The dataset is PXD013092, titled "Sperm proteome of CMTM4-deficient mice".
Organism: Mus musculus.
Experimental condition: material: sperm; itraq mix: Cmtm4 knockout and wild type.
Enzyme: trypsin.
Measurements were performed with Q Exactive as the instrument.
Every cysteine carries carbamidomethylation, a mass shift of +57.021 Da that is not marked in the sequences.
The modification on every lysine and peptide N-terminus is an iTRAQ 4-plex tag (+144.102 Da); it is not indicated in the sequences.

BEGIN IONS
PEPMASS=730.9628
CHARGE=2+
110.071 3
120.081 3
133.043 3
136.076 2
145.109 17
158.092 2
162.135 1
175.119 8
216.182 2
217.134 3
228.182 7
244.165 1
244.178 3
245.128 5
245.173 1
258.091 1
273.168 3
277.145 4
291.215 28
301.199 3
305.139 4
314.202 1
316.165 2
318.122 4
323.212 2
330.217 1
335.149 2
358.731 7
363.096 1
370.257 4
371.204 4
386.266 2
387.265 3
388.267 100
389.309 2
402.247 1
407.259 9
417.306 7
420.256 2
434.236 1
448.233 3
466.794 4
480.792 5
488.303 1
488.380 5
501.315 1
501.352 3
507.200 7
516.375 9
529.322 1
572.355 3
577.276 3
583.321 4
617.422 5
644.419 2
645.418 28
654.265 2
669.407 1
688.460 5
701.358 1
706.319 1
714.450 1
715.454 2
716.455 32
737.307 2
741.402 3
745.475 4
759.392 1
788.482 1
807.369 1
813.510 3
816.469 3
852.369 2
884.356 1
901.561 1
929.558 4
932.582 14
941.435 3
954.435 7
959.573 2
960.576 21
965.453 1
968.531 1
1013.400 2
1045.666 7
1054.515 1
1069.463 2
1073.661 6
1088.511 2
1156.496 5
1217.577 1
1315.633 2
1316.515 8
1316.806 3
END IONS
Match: KVEAPFIPK - 99%
Chemical formula: C62[13C]9H117N14[15N]3O15
Theoretical neutral mass: 1459.9128 Da
Precursor mass error: -1.2 ppm
Bond coverage: 8 of 8
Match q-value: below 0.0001
Measured neutral mass: 1459.911 Da
Peak identities:
m/z 291.215: y1
m/z 388.267: y2
m/z 501.352: y3
m/z 745.475: y5
m/z 417.306: b1
m/z 516.375: b2
m/z 645.418: b3
m/z 716.455: b4
m/z 358.731: b4++
m/z 813.510: b5
m/z 407.259: b5++
m/z 960.576: b6
m/z 480.792: b6++
m/z 1073.661: b7
m/z 370.257: y2-H2O
m/z 389.309: a1
m/z 488.380: a2
m/z 617.422: a3
m/z 688.460: a4
m/z 932.582: a6
m/z 1045.666: a7
m/z 217.134: internal PF-CO
m/z 245.128: internal PF
m/z 316.165: internal APF
m/z 120.081: imm F
m/z 145.109: intact tag